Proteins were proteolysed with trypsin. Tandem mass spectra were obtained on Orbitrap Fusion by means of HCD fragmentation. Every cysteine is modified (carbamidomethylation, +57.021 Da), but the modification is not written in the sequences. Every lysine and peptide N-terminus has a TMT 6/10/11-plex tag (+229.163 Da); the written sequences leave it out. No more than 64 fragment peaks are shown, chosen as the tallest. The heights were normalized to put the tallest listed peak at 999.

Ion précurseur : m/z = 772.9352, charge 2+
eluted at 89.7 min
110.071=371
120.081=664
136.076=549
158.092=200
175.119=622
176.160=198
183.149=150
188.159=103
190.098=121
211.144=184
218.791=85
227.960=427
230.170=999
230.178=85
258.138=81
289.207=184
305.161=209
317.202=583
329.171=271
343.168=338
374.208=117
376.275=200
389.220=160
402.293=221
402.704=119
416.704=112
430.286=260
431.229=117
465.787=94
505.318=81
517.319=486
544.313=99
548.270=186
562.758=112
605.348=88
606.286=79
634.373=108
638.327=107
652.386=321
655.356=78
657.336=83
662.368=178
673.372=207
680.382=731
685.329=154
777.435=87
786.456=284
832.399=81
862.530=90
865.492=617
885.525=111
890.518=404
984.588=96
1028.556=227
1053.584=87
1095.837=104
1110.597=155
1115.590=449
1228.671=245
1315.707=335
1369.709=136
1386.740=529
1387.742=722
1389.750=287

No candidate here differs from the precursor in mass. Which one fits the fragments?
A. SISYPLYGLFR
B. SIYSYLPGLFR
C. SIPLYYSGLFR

Select A (SISYPLYGLFR).

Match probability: 99%
Marked peaks: whole tag = 230.170 | b4 = 680.382 | imm F = 120.081 | y1 = 175.119 | y7 = 865.492 | b1 = 317.202 | imm Y = 136.076 | b3 = 517.319 | y9 = 1115.590 | b6 = 890.518 | a4 = 652.386 | b2 = 430.286 | y10 = 1228.671 | y8 = 1028.556 | a2 = 402.293 | y2-17 = 305.161 | y1-17 = 158.092 | a1 = 289.207 | int PL = 211.144 | b4-18 = 662.368 | b8 = 1110.597 | int PL-28 = 183.149 | int PLYG = 431.229 | int YPL = 374.208 | y5-17 = 638.327 | int PLYGL = 544.313 | b5 = 777.435 | b7 = 1053.584 | y5 = 655.356